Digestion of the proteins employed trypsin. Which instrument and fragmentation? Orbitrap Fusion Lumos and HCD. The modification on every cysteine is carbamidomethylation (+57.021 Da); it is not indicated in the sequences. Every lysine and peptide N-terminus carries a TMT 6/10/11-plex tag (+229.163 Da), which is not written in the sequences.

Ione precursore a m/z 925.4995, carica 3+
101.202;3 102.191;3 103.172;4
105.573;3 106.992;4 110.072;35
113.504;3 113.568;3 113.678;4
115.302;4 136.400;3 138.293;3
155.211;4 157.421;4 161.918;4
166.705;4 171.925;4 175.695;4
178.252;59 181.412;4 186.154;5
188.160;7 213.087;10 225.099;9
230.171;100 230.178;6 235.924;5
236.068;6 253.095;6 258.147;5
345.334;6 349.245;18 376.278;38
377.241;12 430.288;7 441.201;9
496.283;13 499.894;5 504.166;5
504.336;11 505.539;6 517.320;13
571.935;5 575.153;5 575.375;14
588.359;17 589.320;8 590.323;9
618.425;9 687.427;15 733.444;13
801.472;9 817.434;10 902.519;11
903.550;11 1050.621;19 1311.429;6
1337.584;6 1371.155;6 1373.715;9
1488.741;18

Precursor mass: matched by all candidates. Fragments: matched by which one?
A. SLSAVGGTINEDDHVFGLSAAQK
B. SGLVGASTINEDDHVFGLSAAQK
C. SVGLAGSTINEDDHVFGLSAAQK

Result: A, SLSAVGGTINEDDHVFGLSAAQK. The number of matched b and y ions is 14 for A, 10 for B and 10 for C.

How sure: high
Peaks accounted for:
230.171,intact tag
376.278,y1+
110.072,imm H
1050.621,y8+
1488.741,b13+
588.359,b4+
687.427,b5+
575.375,y3+
733.444,y5+
517.320,b3+
504.336,y2+
902.519,b8+
903.550,y7+
1373.715,b12+
801.472,b7+
430.288,b2+
258.147,int. SAV